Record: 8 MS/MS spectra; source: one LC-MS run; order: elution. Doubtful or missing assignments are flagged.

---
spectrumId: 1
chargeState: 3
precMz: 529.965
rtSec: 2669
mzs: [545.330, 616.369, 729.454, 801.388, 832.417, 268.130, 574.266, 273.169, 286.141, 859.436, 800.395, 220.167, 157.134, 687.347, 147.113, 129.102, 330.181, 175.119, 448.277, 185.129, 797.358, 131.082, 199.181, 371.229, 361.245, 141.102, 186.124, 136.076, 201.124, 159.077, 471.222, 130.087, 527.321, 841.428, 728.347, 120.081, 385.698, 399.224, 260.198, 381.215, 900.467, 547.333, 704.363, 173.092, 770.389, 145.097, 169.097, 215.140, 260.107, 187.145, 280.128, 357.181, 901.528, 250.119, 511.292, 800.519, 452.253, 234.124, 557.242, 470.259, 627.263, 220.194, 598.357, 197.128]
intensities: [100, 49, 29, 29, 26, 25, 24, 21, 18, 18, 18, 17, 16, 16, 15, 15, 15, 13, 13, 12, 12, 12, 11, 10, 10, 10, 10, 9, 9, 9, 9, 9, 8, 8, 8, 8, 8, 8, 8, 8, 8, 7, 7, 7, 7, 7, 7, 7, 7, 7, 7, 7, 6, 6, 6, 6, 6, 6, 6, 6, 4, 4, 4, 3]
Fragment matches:
147.113: y1 +K
260.198: y2 +I
361.245: y3 +T
448.277: y4 +S
545.330: y5 +P
273.169: y5++
616.369: y6 +A
729.454: y7 +L
260.107: b2 +MQ
574.266: b4 +K[Carbamidomethyl]E
687.347: b5 +I
859.436: b7 +TA
129.102: y1-H2O
130.087: y1-NH3
527.321: y5-H2O
598.357: y6-H2O
557.242: b4-NH3
770.389: b6-H2O
385.698: b6-H2O++
841.428: b7-H2O
141.102: int AP-CO
145.097: int TA-CO
157.134: int AL-CO
169.097: int AP
173.092: int TA
185.129: int AL
187.145: int IT-CO
197.128: int IT-H2O
215.140: int IT
268.130: int PST-H2O
286.141: int PST
399.224: int PSTI
Assignment: MQK[Carbamidomethyl]EITALAPSTIK
Certainty: 0.60
Other contenders: MQKE[Carbamidomethyl]ITALAPSTIK - 0.10
These differ only in where the modification sits.

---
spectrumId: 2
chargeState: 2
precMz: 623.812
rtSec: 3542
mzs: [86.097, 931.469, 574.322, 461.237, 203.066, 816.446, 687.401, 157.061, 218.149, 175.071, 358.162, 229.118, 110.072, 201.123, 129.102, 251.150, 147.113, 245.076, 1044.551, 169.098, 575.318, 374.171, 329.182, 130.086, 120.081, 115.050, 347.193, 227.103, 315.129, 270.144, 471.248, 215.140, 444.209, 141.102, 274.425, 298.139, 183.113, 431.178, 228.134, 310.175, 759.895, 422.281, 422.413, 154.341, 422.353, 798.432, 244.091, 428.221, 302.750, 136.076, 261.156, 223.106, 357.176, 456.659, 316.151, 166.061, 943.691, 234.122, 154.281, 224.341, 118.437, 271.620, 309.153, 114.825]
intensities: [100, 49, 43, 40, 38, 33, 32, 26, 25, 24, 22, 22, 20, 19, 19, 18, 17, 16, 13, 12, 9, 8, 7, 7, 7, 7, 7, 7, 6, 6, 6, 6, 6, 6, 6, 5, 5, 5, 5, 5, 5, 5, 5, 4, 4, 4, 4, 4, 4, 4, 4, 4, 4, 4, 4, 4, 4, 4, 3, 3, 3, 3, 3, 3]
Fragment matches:
147.113: y1 +K
218.149: y2 +A
347.193: y3 +E
461.237: y4 +N
574.322: y5 +L
687.401: y6 +L
816.446: y7 +E
931.469: y8 +D
1044.551: y9 +L
203.066: b2 +SD
316.151: b3 +L
431.178: b4 +D
129.102: y1-H2O
130.086: y1-NH3
201.123: y2-NH3
329.182: y3-H2O
444.209: y4-NH3
798.432: y7-H2O
298.139: b3-H2O
175.071: a2
228.134: int LN
229.118: int DL
244.091: int NE
245.076: int DE
315.129: int NEA
357.176: int LNE
358.162: int LDE
471.248: int LDEL
86.097: immonium L/I
Assignment: SDLDELLNEAK
Certainty: 0.99

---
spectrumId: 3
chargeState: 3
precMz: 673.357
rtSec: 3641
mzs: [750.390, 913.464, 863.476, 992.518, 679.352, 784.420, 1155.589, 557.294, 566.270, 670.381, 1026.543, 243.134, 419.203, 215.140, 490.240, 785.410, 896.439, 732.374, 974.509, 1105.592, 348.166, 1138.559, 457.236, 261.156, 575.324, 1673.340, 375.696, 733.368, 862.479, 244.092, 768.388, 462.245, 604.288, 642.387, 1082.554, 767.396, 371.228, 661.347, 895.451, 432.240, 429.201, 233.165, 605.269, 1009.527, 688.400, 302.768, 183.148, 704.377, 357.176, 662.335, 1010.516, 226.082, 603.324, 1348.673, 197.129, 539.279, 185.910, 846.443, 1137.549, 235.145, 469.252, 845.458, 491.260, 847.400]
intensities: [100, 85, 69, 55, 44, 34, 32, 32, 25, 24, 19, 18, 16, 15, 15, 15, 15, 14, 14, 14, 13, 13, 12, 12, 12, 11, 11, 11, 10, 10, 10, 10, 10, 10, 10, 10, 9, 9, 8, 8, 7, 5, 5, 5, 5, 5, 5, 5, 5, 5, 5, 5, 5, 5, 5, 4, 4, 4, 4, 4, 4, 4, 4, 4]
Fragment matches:
261.156: y2 +NK
469.252: y4 +HA
566.270: y5 +D[Dehydrated]
679.352: y6 +L
750.390: y7 +A
375.696: y7++
863.476: y8 +I
432.240: y8++
992.518: y9 +E
1105.592: y10 +L
1348.673: y12 +NE
371.228: b3 +KLE
557.294: b5 +AD
670.381: b6 +I
784.420: b7 +N
913.464: b8 +E
457.236: b8++
1026.543: b9 +L
1155.589: b10 +E
661.347: y6-H2O
732.374: y7-H2O
733.368: y7-NH3
845.458: y8-H2O
846.443: y8-NH3
974.509: y9-H2O
539.279: b5-H2O
767.396: b7-NH3
895.451: b8-H2O
896.439: b8-NH3
1009.527: b9-NH3
1138.559: b10-NH3
642.387: a6
215.140: int LE-CO
226.082: int NE-H2O
243.134: int LE
244.092: int NE
348.166: int LD[Dehydrated]H
357.176: int INE
419.203: int ALD[Dehydrated]H
429.201: int LEAD
Assignment: KLEADINELEIALD[Dehydrated]HANK
Certainty: 0.90

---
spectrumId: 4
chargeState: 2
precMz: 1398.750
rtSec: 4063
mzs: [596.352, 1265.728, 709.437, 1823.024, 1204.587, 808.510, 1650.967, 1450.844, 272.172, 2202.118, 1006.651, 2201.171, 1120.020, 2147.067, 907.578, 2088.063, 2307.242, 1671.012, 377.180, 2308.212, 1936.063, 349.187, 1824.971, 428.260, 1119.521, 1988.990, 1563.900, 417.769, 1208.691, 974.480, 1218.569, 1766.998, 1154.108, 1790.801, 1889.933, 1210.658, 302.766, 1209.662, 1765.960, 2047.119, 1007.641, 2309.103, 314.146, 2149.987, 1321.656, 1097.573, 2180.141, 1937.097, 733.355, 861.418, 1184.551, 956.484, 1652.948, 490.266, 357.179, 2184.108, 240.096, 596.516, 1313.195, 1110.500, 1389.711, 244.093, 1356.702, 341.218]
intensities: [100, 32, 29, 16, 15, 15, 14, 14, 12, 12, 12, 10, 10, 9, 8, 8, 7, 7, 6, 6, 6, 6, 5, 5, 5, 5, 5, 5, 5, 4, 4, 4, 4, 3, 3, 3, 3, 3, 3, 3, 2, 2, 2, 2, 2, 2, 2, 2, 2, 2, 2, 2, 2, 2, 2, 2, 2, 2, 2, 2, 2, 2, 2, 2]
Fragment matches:
272.172: y2 +PR
428.260: y4 +GV
596.352: y6 +PA
709.437: y7 +I
808.510: y8 +V
907.578: y9 +V
1006.651: y10 +V
1208.691: y12 +SD
1265.728: y13 +G
1450.844: y14 +K[Carbamidomethyl]
1563.900: y15 +L
1650.967: y16 +S
1765.960: y17 +D
1823.024: y18 +G
1936.063: y19 +L
2307.242: y23
1154.108: y23++
1210.658: y24++ +I
377.180: b4
490.266: b5 +I
733.355: b8 +GAD
861.418: b9 +Q
974.480: b10 +L
1889.933: b19
1988.990: b20 +V
2088.063: b21 +V
2201.171: b22 +I
2047.119: y20-NH3
956.484: b10-H2O
2184.108: b22-NH3
349.187: a4
244.093: int DQ
357.179: int DQL
Assignment: TAGFIGADQLGDSLK[Carbamidomethyl]GSDVVVIPAGVPR
Certainty: 0.90

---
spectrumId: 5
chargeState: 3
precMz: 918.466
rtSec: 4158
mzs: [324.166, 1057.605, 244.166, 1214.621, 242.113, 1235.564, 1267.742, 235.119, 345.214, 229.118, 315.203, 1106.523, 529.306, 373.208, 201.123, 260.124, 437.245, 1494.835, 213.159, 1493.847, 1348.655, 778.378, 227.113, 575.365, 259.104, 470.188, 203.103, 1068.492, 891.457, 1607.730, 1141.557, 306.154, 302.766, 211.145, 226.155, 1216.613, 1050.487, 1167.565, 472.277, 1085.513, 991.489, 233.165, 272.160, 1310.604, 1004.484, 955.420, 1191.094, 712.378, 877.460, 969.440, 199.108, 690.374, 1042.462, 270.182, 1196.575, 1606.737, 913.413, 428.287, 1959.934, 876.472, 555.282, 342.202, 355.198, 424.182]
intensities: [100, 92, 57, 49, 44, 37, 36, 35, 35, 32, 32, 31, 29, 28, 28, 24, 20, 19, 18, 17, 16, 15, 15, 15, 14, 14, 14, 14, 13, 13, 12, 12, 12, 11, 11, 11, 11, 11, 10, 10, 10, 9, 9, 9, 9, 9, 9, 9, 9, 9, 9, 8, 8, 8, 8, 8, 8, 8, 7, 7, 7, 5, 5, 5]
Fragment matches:
227.113: y2 +HA
324.166: y3 +P
712.378: y7
1004.484: y9 +YE
1214.621: y11 +PI
1141.557: y22++
1191.094: y23++ +V
203.103: b2 +TT
260.124: b3 +G
373.208: b4 +I
472.277: b5 +V
306.154: y3-H2O
242.113: b3-H2O
355.198: b4-H2O
345.214: a4
270.182: int GIV
272.160: int TGI
Assignment: TTGIVLDSGDGVSHTVPIYEGFALPHA
Certainty: 0.90

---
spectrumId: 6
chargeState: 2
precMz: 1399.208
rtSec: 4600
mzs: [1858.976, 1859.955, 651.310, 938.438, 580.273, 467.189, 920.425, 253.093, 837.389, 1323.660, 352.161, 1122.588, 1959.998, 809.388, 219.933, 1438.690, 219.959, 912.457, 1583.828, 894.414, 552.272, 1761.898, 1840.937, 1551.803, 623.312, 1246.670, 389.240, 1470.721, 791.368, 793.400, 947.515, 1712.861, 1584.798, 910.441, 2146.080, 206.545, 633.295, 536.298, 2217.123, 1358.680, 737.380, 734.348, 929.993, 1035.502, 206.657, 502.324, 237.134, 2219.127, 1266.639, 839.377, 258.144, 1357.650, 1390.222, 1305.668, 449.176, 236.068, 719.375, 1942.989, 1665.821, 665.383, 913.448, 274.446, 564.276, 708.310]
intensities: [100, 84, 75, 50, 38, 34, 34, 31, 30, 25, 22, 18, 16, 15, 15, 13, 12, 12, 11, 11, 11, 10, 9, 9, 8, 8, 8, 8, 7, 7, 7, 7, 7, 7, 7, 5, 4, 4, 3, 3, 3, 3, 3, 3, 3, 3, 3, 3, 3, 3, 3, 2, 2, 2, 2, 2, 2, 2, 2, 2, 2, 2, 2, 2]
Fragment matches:
389.240: y3 +IEK
502.324: y4 +I
665.383: y5 +Y
912.457: y7 +SC[Carbamidomethyl]
1122.588: y9 +PI
1266.639: y11 +GS
1323.660: y12 +G
1438.690: y13 +D
1761.898: y16 +PLI
1858.976: y17 +P
929.993: y17++
1959.998: y18 +T
2146.080: y19 +W
2217.123: y20 +A
253.093: b2 +DH
352.161: b3 +V
467.189: b4 +D
580.273: b5 +L
651.310: b6 +A
837.389: b7 +W
938.438: b8 +T
737.380: b13++
258.144: y2-H2O
1840.937: y17-H2O
1942.989: y18-NH3
449.176: b4-H2O
633.295: b6-H2O
920.425: b8-H2O
623.312: a6
910.441: a8
237.134: int HV
Assignment: DHVDLAWTPPLIDGGSPISC[Carbamidomethyl]YIIEK picked at isotope +1
Certainty: 0.99

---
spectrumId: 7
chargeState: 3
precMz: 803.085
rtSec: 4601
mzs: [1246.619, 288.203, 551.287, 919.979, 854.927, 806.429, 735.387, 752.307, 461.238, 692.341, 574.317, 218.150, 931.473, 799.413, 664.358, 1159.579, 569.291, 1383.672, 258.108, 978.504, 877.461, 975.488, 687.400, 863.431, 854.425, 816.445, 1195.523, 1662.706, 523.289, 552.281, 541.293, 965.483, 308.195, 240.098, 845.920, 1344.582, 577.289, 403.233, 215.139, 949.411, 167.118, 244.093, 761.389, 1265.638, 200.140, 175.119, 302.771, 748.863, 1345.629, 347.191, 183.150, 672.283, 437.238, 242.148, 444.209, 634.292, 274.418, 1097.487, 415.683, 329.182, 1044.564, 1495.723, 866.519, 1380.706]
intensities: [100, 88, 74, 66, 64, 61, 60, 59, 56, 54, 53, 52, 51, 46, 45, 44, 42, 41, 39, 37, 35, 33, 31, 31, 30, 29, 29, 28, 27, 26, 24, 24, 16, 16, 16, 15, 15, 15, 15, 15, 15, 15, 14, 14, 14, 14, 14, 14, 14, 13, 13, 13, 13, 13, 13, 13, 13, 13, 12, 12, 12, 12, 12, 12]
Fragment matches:
218.150: y2 +AK
347.191: y3 +E
461.238: y4 +N
574.317: y5 +L
687.400: y6 +L
816.445: y7 +E
931.473: y8 +D
1044.564: y9 +L
1159.579: y10 +D
1246.619: y11 +S
1383.672: y12 +H
692.341: y12++
799.413: y14++ +TL
863.431: y15++ +Q
919.979: y16++ +L
975.488: y17++ +E[Dehydrated]
569.291: b5
200.140: y2-H2O
329.182: y3-H2O
444.209: y4-NH3
854.425: y15-H2O++
854.927: y15-NH3++
551.287: b5-H2O
664.358: b6-H2O
965.483: b17-NH3++
541.293: a5
215.139: int TL
242.148: int LQ
244.093: int NE
Assignment: KLESE[Dehydrated]LQTLHSDLDELLNEAK
Certainty: 0.55
Other contenders: KLE[Dehydrated]SELQTLHSDLDELLNEAK - 0.15; KLES[Dehydrated]ELQTLHSDLDELLNEAK - 0.15
These differ only in where the modification sits.

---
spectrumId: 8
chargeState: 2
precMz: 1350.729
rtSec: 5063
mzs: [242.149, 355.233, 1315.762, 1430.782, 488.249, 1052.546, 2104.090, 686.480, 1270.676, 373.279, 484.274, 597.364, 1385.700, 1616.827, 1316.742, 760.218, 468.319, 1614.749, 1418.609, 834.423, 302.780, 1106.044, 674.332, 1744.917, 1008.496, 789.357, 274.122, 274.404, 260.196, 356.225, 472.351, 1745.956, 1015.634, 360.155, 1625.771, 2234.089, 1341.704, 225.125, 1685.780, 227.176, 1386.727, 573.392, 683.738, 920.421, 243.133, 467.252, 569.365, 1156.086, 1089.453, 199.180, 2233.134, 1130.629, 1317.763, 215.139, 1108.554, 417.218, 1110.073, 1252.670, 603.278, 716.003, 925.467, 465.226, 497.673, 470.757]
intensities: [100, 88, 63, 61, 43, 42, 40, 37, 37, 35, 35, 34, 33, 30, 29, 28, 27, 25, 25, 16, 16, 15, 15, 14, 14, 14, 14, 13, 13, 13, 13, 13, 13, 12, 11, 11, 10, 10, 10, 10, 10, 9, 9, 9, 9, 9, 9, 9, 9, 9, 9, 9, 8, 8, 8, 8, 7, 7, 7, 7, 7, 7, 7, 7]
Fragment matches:
260.196: y2 +IK
373.279: y3 +L
472.351: y4 +V
573.392: y5 +T
686.480: y6 +L
1015.634: y9 +LTD
1315.762: y12 +GQD
1430.782: y13 +N[Deamidated]
1616.827: y14 +W
1744.917: y15 +K
2104.090: y18 +PFD
1052.546: y18++
2233.134: y19 +E
242.149: b2 +LQ
355.233: b3 +L
468.319: b4 +L
597.364: b5 +E
1270.676: b10
1385.700: b11 +N[Deamidated]
1108.554: y19-NH3++
225.125: b2-NH3
1252.670: b10-H2O
1106.044: b19-H2O++
1156.086: b20-NH3++
569.365: a5
1341.704: p-H2O++
199.180: int LL-CO
215.139: int LT
227.176: int LL
243.133: int LE
360.155: int PFD
484.274: int QLLE
488.249: int PFDK
674.332: int PFDKW
789.357: int PFDKWN[Deamidated]
Assignment: LQLLEPFDKWN[Deamidated]GQDLTDLTVLIK
Certainty: 0.98

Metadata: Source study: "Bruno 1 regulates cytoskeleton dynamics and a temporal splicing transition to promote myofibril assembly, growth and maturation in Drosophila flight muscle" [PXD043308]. Species sampled: Drosophila melanogaster. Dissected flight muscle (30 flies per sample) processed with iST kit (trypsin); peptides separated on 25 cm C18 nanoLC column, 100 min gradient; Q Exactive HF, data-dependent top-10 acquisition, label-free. Recorded for this sample: material: flight muscle. Protease: trypsin. Peptides were fragmented with HCD and the spectra were recorded on Q Exactive HF.